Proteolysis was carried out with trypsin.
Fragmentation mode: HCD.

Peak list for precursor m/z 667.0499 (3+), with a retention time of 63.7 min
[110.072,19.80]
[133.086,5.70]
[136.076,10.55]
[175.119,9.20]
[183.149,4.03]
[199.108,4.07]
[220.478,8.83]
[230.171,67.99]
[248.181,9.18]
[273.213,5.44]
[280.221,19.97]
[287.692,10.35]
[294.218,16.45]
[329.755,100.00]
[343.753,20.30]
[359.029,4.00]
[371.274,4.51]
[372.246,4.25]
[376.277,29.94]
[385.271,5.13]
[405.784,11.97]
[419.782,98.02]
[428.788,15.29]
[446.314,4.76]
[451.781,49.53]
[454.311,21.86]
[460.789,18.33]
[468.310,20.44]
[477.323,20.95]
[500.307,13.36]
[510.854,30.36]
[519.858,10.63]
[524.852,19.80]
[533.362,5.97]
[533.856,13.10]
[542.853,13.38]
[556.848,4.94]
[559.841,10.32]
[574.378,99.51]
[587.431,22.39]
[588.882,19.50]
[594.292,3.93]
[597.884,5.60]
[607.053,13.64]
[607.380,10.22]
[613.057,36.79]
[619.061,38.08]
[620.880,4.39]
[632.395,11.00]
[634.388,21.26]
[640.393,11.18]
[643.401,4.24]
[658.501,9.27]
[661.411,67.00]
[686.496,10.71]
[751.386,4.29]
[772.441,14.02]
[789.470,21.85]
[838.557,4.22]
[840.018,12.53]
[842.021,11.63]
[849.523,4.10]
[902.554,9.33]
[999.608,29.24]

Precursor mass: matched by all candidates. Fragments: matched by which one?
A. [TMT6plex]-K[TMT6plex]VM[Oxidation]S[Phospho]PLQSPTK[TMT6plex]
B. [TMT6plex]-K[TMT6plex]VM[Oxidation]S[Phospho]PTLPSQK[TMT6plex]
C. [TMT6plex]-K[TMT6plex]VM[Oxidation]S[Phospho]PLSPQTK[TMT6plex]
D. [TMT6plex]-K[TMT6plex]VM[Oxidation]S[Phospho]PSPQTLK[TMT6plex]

A

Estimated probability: 99%
Fragment ions: 376.277 y1 | 477.323 y2 | 574.378 y3 | 287.692 y3(2+) | 661.411 y4 | 789.470 y5 | 902.554 y6 | 451.781 y6(2+) | 999.608 y7 | 500.307 y7(2+) | 587.431 b1 | 294.218 b1(2+) | 686.496 b2 | 343.753 b2(2+) | 643.401 y4-H2O | 772.441 y5-NH3 | 556.848 b6-H3PO4(2+) | 620.880 b7-H3PO4(2+) | 658.501 a2 | 634.388 prec-H3PO4(3+) | 230.171 intact tag